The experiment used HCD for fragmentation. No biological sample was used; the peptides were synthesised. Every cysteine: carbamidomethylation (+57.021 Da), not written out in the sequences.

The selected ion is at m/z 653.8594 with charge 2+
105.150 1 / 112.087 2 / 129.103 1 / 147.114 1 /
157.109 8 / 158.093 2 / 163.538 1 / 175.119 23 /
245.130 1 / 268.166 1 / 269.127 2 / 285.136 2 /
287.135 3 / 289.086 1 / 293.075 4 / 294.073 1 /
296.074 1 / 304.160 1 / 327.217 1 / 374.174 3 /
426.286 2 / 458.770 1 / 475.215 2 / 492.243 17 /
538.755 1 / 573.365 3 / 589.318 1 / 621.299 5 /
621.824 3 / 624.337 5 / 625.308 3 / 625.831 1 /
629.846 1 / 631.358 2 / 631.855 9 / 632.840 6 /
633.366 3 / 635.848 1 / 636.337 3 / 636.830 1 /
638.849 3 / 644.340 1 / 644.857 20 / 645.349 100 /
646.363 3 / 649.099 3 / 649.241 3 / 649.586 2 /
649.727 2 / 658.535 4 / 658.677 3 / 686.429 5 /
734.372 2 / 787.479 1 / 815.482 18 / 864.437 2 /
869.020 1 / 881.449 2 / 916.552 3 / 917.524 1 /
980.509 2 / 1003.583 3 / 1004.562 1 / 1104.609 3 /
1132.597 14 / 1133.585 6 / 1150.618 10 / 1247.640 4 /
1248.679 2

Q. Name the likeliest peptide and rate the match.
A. RGIVFLETSER, probability 99%

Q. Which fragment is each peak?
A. 112.087 = R-NH3 immonium | 157.109 = y_1-H2O+ | 158.093 = y_1-NH3+ | 175.119 = y_1+ | 287.135 = y_2-NH3+ | 304.160 = y_2+ | 327.217 = b_3+ | 374.174 = y_3-NH3+ | 426.286 = b_4+ | 458.770 = b_8++ | 475.215 = y_4-NH3+ | 492.243 = y_4+ | 573.365 = b_5+ | 621.299 = y_5+ | 644.857 = parent-H2O++ | 645.349 = parent-NH3++ | 686.429 = b_6+ | 734.372 = y_6+ | 815.482 = b_7+ | 881.449 = y_7+ | 980.509 = y_8+ | 1104.609 = a_10+ | 1132.597 = b_10+ | 1133.585 = y_10-NH3+ | 1150.618 = y_10+

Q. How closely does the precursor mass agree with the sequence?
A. Error in ppm: +0.1 (calculated m/z 653.8593).

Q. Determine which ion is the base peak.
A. m/z 645.349 is labelled parent-NH3++, which refers to the whole peptide after loss of ammonia.

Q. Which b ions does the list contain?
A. b3, b4, b5, b6, b7, b8 and b10.